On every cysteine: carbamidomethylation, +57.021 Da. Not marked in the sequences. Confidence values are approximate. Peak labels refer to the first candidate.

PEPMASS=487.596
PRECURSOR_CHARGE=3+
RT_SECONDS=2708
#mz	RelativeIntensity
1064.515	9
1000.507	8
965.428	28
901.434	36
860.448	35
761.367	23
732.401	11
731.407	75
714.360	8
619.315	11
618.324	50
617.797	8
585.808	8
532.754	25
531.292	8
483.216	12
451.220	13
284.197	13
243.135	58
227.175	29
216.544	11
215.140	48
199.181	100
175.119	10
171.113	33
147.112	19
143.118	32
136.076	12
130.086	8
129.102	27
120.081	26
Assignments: {"immonium F": 120.081, "y1-H2O": 129.102, "y1-NH3": 130.086, "y1": 147.112, "a2": 199.181, "b2": 227.175, "b3": 284.197, "y8-CH4SO^2": 451.220, "y8^2": 483.216, "y9^2": 532.754, "y11-CH4SO^2": 585.808, "y11^2": 617.797, "y6": 761.367, "y8-CH4SO": 901.434, "y8": 965.428, "y9": 1064.515}
First choice: LLGLVGM[+15.9949]GHCFLK (high, 99%)
Modified residues: oxidation on M7 | Backbone bonds with an ion: 6 of 12 | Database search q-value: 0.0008

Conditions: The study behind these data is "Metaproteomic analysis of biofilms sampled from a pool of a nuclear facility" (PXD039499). Experimental condition: organism: biofilm bacterial community (Sphingomonas, Caulobacter, Acidovorax); material: biofilm scraped from pool wall; setting: storage pool for radioactive materials in a nuclear facility. Protease for the digest: trypsin. Instrument | Q Exactive HF.